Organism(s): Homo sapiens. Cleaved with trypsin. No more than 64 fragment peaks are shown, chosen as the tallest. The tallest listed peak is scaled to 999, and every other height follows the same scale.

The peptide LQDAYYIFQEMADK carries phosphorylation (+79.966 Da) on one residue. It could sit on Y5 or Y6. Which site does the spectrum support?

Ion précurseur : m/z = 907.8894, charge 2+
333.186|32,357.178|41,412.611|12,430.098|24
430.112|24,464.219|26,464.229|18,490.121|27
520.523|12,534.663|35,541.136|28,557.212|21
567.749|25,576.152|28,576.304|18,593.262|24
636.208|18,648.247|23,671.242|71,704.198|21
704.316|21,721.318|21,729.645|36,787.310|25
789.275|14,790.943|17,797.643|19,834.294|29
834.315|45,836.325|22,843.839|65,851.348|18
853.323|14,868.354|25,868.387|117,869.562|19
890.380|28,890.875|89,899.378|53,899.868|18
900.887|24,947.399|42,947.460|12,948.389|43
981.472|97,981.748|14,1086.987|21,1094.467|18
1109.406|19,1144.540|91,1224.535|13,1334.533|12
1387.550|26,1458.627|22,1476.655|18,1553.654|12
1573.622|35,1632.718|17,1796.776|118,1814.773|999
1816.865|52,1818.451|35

Ion evidence (b5 at 671.242 and y9 at 1144.540) fits Y5, not Y6. The modification sits at Y5, so the peptide is LQDAY[Phospho]YIFQEMADK.

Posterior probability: 0.99
Marked peaks: 464.219 [y4]; 593.262 [y5 +E]; 721.318 [y6 +Q]; 868.387 [y7 +F]; 981.472 [y8 +I]; 1144.540 [y9 +Y]; 1387.550 [y10 +Y[Phospho]]; 1458.627 [y11 +A]; 1573.622 [y12 +D]; 787.310 [y12 2+]; 851.348 [y13 2+ +Q]; 357.178 [b3 +LQD]; 671.242 [b5 +AY[Phospho]]; 834.315 [b6 +Y]; 947.399 [b7 +I]; 1094.467 [b8 +F]; 1553.654 [b12]; 1334.533 [b10-NH3]; 899.378 [p-NH3 2+]; 1814.773 [p]